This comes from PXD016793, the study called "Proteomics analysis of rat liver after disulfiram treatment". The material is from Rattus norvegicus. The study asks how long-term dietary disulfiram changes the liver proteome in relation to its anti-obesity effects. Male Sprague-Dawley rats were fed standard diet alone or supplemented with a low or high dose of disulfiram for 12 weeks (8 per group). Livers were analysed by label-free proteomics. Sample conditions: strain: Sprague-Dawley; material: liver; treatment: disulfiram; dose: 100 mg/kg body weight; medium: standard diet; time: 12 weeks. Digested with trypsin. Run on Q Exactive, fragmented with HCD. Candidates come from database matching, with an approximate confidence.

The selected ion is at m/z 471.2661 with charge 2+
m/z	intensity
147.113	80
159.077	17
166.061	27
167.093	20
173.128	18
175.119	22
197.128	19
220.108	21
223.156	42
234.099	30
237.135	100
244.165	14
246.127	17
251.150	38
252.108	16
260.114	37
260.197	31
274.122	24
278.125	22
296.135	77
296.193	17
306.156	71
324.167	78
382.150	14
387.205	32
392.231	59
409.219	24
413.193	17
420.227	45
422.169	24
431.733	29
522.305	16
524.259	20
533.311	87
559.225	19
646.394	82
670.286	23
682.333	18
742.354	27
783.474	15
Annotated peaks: 147.113 -> y1 | 260.197 -> y2 | 420.227 -> y3 | 533.311 -> y4 | 646.394 -> y5 | 392.231 -> y6++ | 159.077 -> b1 | 296.135 -> b2 | 409.219 -> b3 | 522.305 -> b4 | 682.333 -> b5 | 278.125 -> b2-H2O | 223.156 -> internal-HI-CO | 246.127 -> internal-LC(cam)-CO | 251.150 -> internal-HI | 274.122 -> internal-LC(cam) | 387.205 -> internal-ILC(cam)
Likeliest peptide: (cam)-THILC(cam)IK
Conf.: 0.90
Formula: C41H72N12O11S | Theoretical neutral mass: 940.5164 Da | Precursor mass error: +1.3 ppm | Backbone bonds with an ion: 6 of 6 | Residues whose order the peaks leave open: none